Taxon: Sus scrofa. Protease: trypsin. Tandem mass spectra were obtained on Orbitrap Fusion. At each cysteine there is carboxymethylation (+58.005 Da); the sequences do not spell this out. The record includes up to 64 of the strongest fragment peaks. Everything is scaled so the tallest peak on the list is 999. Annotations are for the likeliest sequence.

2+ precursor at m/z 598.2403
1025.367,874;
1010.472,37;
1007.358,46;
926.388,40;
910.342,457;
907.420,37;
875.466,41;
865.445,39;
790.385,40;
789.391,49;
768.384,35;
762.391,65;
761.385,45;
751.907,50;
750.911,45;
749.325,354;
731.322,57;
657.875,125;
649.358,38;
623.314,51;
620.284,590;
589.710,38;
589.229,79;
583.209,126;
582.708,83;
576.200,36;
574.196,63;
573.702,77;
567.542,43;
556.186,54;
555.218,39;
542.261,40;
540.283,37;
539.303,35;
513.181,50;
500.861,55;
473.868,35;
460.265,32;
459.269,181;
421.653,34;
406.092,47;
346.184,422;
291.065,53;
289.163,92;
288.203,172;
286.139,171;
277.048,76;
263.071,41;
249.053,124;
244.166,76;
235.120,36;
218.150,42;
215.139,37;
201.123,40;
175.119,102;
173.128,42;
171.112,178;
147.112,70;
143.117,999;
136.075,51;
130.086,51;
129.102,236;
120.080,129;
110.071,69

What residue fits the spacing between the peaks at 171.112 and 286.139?
The distance between the peaks is 115.027, which fits the residue mass of aspartate (D), 115.027.

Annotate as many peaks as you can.
175.119 is y1, 289.163 is y3, 346.184 is y4, 459.269 is y5, 620.284 is y6, 749.325 is y7, 910.342 is y8, 1025.367 is y9, 513.181 is y9++, 171.112 is b2, 286.139 is b3, 576.200 is b5, 731.322 is y7-H2O, 1007.358 is y9-H2O, 143.117 is a2, 589.229 is p-H2O++, 249.053 is internal DC-CO, 263.071 is internal CE-CO, 277.048 is internal DC, 291.065 is internal CE, 406.092 is internal DCE

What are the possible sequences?
1. GIDCECLGGGR (confidence 99%)

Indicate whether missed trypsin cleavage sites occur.
Count: 0.